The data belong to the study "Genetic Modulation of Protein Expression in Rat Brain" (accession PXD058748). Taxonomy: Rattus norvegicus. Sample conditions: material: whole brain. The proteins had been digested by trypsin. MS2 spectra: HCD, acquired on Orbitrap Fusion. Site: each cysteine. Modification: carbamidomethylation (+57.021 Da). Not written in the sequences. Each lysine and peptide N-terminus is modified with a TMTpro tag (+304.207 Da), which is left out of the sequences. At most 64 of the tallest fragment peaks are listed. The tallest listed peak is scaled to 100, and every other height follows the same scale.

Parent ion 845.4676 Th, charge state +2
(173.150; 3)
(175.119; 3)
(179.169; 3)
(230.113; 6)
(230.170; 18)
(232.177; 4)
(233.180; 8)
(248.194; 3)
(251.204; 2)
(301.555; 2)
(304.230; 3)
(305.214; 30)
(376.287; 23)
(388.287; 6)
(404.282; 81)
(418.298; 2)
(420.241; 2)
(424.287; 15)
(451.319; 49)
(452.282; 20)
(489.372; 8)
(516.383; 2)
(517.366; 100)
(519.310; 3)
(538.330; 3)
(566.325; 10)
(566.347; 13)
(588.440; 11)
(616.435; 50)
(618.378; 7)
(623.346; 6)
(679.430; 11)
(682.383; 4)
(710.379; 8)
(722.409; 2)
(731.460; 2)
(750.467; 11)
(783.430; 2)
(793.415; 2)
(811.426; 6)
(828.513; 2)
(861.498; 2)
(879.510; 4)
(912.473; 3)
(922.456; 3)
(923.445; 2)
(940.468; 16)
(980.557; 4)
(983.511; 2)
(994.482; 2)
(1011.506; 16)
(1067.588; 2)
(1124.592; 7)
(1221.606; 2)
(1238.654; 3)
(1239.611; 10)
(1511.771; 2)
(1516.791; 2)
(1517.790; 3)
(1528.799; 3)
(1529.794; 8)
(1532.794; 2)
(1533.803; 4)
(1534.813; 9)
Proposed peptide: FNGSTEALDK, 99%
Precursor error: -1.4 ppm; Explained intensity: 41%; Backbone bonds with an ion: 9 of 9; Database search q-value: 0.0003; Order not shown by the fragments: none
Labelled peaks: {"intact tag": 305.21, "a1": 424.29, "y1": 451.32, "b1": 452.28, "a2": 538.33, "b2": 566.33, "y2": 566.35, "b3": 623.35, "y3": 679.43, "a4": 682.38, "b4": 710.38, "y4": 750.47, "a5": 783.43, "b5-H2O": 793.42, "b5": 811.43, "y5-H2O": 861.50, "y5": 879.51, "a6": 912.47, "b6-H2O": 922.46, "b6-NH3": 923.45, "b6": 940.47, "y6": 980.56, "a7": 983.51, "b7-NH3": 994.48, "b7": 1011.51, "y7": 1067.59, "b8": 1124.59, "b9-H2O": 1221.61, "y9": 1238.65, "b9": 1239.61}